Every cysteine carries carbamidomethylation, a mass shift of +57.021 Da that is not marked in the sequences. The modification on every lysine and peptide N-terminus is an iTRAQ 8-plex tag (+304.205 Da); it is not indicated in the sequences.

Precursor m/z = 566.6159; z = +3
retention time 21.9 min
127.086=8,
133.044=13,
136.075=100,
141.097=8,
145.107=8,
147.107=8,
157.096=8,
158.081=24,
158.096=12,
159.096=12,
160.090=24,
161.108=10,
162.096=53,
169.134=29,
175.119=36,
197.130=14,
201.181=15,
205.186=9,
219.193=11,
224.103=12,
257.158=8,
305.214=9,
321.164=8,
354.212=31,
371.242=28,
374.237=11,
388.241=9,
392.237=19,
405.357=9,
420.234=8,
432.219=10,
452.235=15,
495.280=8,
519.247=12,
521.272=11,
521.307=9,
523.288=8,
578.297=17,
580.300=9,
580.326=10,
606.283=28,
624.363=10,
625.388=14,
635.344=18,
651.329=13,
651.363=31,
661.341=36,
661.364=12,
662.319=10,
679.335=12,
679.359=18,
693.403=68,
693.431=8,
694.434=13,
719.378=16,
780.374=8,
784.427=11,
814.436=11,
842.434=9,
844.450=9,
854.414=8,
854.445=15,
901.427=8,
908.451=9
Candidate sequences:
* M(ox)AGAEQALSSAGER, 90%
Calculated monoisotopic mass: 1696.8357 Da
Explained intensity: 15%
Bond coverage: 9 of 13
Taxon: Felis catus
Precursor neutral mass: 1696.826 Da
Residues the ladder does not order: M1-A2, A4-E5, A11-E13
Peaks accounted for: 175.119 = y1, 305.214 = intact tag, 432.219 = y4, 519.247 = y5, 523.288 = b2, 580.300 = b3, 606.283 = y6, 719.378 = y7, 780.374 = b5, 844.450 = b6-CH4SO, 901.427 = y9-NH3, 908.451 = b6

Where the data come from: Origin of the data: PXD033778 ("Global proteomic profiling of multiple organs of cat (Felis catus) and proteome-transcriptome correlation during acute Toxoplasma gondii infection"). The sample was prepared from Felis catus. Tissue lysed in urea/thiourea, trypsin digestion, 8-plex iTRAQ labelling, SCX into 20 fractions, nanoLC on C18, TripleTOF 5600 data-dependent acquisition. Sample details: time: 7 days post-infection. Protease: trypsin. Instrument: TripleTOF 5600.